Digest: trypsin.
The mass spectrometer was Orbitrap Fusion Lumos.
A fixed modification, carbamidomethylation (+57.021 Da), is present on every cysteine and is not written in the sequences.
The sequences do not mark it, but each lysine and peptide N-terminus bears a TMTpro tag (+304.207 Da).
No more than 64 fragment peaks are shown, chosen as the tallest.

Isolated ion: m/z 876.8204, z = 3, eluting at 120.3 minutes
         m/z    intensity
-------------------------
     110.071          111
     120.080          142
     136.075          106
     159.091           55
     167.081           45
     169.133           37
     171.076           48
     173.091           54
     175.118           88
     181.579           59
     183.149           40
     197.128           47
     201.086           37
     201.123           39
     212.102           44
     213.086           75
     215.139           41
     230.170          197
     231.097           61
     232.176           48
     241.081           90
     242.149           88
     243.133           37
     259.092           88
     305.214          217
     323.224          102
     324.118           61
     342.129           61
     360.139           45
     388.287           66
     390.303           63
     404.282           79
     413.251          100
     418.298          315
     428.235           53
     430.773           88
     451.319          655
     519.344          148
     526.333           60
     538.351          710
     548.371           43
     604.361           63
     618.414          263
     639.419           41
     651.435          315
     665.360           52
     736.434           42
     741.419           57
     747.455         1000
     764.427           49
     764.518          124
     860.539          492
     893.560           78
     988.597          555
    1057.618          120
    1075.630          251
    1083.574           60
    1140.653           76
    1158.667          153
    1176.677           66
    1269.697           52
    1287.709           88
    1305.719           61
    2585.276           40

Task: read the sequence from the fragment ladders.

The precursor ion at m/z 876.8204 carries charge 3+, so its neutral mass is 2627.439 Da.

Take water plus a proton (19.018) as the start and read the y series from the C-terminus:
y1 451.319: +432.301 = K(+304.21)
y2 538.351: +87.032 = S
y3 651.435: +113.084 = L/I
y4 764.518: +113.083 = L/I
y5 893.560: +129.042 = E
Interval from the last y ion to the full peptide (MH+): 1734.89 = an unresolved gap

b ions in order from the N-terminus, measured from a proton (1.007):
b1 418.298: +417.291 = L/I with the terminal +304.21
b2 519.344: +101.046 = T
b3 618.414: +99.070 = V
b4 747.455: +129.041 = E
b5 860.539: +113.084 = L/I
b6 988.597: +128.058 = Q
b7 1075.630: +87.033 = S
b8 1176.677: +101.047 = T
b9 1305.719: +129.042 = E

Joining the ladders at b 1305.719 and y 893.560: 430.17 = an unresolved gap

The steps fix LTVELQSTE<430.17>ELLSK, where a mass stands for residues that they leave open. Each L may be isoleucine.

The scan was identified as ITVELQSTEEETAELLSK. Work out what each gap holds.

430.17 = EETA (calculated 430.170)
Whole peptide: calculated 2627.440 Da, measured 2627.439.

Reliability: high
Peak identities: 747.455 is b(4), 538.351 is y(2), 451.319 is y(1), 988.597 is b(6), 860.539 is b(5), 651.435 is y(3), 418.298 is b(1), 618.414 is b(3), 1075.630 is b(7), 305.214 is intact tag, 1158.667 is b(8)-H2O, 519.344 is b(2), 764.518 is y(4), 1057.618 is b(7)-H2O, 241.081 is internal EE-H2O, 259.092 is internal EE, 1287.709 is b(9)-H2O, 242.149 is internal LQ, 893.560 is y(5), 213.086 is internal TE-H2O, 1176.677 is b(8), 390.303 is a(1), 342.129 is internal TEE-H2O, 1305.719 is b(9), 231.097 is internal TE, 173.091 is internal TA, 360.139 is internal TEE, 215.139 is internal EL-CO, 201.123 is internal TV, 243.133 is internal EL, 201.086 is internal AE